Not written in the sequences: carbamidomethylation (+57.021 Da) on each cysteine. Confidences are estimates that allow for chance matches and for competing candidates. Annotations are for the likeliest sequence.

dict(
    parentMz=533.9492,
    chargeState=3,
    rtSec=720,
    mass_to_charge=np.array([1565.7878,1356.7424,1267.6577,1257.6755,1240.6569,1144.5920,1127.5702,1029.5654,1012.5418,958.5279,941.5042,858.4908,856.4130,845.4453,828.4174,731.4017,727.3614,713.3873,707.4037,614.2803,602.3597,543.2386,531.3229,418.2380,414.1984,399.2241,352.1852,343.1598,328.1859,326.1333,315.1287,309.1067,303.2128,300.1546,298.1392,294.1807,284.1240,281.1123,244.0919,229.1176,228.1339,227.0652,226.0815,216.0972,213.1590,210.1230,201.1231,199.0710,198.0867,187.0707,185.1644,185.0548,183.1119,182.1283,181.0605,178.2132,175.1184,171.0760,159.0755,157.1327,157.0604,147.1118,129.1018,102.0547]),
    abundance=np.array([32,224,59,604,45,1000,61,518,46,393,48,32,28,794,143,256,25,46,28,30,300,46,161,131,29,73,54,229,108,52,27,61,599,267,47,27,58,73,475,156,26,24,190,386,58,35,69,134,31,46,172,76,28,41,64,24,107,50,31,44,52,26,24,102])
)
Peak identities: 102.0547: Imm-E, 159.0755: int. DA-CO, 175.1184: y1+, 185.1644: int. VI-CO, 187.0707: int. DA, 201.1231: int. EV-CO, 213.1590: int. VI, 216.0972: a2+, 226.0815: b2-H2O+, 227.0652: b2-NH3+, 228.1339: int. LN, 229.1176: int. EV, 244.0919: b2+, 300.1546: int. IDA, 303.2128: y2+, 315.1287: int. NEA, 326.1333: b3-NH3+, 328.1859: int. VID, 343.1598: b3+, 399.2241: int. VIDA, 414.1984: int. DALN, 418.2380: y3+, 531.3229: y4+, 602.3597: y5+, 713.3873: y6-H2O+, 731.4017: y6+, 828.4174: y7-NH3+, 845.4453: y7+, 941.5042: y8-NH3+, 958.5279: y8+, 1012.5418: y9-NH3+, 1029.5654: y9+, 1127.5702: y10-NH3+, 1144.5920: y10+, 1240.6569: y11-NH3+, 1257.6755: y11+, 1356.7424: y12+
Assignment: NEVIDALNEAIDKR
How sure: 0.99
Mods: none
Elemental formula: C67H114N20O25
Precursor error: -0.4 ppm
Explained intensity: 87%
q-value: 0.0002
Precursor neutral mass: 1598.826 Da
Order taken from the database: N1-E2

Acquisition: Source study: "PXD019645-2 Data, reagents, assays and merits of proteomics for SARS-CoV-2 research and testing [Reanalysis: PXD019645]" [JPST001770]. The peptides result from digestion with trypsin. For these measurements the instrument was Orbitrap Fusion Lumos.